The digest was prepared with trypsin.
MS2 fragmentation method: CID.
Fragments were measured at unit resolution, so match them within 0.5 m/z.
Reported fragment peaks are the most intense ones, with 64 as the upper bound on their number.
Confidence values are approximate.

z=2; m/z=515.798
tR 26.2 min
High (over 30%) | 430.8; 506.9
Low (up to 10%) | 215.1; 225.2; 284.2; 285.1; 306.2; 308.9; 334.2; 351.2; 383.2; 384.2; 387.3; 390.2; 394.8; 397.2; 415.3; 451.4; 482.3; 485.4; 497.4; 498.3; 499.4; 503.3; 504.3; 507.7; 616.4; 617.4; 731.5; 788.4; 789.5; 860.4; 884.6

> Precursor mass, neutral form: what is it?
The m/z less the proton mass (1.00728), all multiplied by 2, is 1029.581 Da.

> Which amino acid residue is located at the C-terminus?
Lysine, K.

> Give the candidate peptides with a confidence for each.
- ELGDIISRK: secure, 99%

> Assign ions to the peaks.
215.1 a2, 308.9 y5^2+, 387.3 a4, 390.2 y3, 394.8 y7^2+, 397.2 b4-H2O, 451.4 y8^2+, 503.3 y4, 504.3 y4 isotope, 506.9 precursor-H2O^2+, 616.4 y5, 617.4 y5 isotope, 788.4 y7, 789.5 y7 isotope

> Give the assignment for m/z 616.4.
That peak, m/z 616.4, is y5: the last 5 residues (IISRK), charge 1+.

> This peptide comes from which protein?
Ribosome-binding factor A (rbfA, P32731), residues 15 to 23.

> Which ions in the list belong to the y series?
y3, y4, y5, y7 and y8.

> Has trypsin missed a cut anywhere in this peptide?
1, C-terminal to R8.